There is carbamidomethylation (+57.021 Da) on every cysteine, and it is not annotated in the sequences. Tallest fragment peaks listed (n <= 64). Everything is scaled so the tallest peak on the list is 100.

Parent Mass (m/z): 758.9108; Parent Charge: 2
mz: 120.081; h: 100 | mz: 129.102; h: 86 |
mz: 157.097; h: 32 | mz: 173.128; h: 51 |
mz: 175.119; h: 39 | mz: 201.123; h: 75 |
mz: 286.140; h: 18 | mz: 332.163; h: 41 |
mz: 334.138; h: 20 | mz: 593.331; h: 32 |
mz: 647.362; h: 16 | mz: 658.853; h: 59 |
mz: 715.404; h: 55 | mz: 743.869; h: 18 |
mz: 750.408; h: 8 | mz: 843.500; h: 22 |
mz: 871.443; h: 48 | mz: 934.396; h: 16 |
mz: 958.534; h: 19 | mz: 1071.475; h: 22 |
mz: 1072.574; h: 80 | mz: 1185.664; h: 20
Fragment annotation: 175.119 -> y(1) +R, 715.404 -> y(6), 843.500 -> y(7) +K, 958.534 -> y(8) +D, 1072.574 -> y(9) +N, 1185.664 -> y(10) +L, 593.331 -> y(10) 2+, 658.853 -> y(11) 2+ +M, 201.123 -> b(2) +SL, 332.163 -> b(3) +M, 173.128 -> a(2), 750.408 -> precursor-NH3 2+
First choice: SLMLNDKGQLLER
ID confidence: 0.70
Runners-up: SLMINDKGQLLER, probability 0.30

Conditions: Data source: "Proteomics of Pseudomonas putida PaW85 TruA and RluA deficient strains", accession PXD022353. Taxonomy: Pseudomonas putida KT2440. Conditions of this sample: strain: PaW85 (KT2440 isogenic); material: whole cells; genotype: rluA deletion; medium: M9 glucose + casamino acids; time: mid-log phase. The digestion used trypsin. Measurements were performed with LTQ Orbitrap XL as the instrument.